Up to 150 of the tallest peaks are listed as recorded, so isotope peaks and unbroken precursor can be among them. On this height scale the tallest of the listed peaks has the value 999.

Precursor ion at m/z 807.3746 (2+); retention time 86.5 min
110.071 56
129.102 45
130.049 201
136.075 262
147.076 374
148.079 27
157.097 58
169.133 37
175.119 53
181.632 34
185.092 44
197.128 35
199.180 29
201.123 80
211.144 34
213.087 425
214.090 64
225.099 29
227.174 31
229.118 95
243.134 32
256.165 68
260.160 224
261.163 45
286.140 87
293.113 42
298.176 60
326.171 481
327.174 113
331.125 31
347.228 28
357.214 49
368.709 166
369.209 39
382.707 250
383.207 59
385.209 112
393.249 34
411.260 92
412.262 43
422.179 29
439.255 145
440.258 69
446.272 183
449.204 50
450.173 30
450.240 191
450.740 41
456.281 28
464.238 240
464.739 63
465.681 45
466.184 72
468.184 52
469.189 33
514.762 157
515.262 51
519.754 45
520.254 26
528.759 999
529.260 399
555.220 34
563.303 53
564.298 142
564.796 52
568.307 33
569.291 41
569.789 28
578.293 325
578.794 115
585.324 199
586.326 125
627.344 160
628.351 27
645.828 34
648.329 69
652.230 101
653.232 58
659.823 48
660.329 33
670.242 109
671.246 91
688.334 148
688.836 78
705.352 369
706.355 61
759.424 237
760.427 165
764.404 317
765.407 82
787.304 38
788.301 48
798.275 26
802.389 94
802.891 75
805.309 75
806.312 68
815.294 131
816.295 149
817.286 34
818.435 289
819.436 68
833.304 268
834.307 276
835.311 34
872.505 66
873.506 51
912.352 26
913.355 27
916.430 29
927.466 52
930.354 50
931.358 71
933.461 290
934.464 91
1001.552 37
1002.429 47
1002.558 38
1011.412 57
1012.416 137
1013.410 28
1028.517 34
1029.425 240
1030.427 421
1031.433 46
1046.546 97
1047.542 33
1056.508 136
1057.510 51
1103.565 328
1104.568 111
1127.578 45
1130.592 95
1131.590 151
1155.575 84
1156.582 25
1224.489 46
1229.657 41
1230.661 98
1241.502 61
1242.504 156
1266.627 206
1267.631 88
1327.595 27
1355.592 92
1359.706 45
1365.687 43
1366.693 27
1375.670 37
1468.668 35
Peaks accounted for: 147.076 is y1, 260.160 is y2, 585.324 is y5, 331.125 is b3, 468.184 is b4, 555.220 is b5, 670.242 is b6, 833.304 is b7, 930.354 is b8, 465.681 is b8^2, 1029.425 is b9, 1241.502 is b11, 130.049 is y1-17, 243.134 is y2-17, 450.173 is b4-18, 652.230 is b6-18, 815.294 is b7-18, 912.352 is b8-18, 1011.412 is b9-18, 1224.489 is b11-17, 805.309 is a7, 326.171 is internal PDL, 439.255 is internal PDLL, 110.071 is immonium H, 136.075 is immonium Y, 148.079 is y1 13C, 261.163 is y2 13C, 327.174 is internal PDL 13C, 440.258 is internal PDLL 13C, 469.189 is b4 13C, 586.326 is y5 13C, 653.232 is b6-18 13C, 671.246 is b6 13C, 806.312 is a7 13C, 834.307 is b7 13C, 835.311 is b7 13C2, 913.355 is b8-18 13C
Sequence: ENSHSDYPVPDLLQ, 0.99
Chemical formula: C70H104N18O26; Theoretical neutral mass: 1612.7369 Da; Mass error: -1.4 ppm; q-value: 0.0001

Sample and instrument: Species of origin: Arabidopsis thaliana. Conditions of this sample: genotype: DCS3 overexpression (HA tag); treatment: immunoprecipitation bait DCS3 (HA tag). Proteins were subjected to digestion with trypsin. Instrument = Orbitrap Fusion; fragmentation = HCD.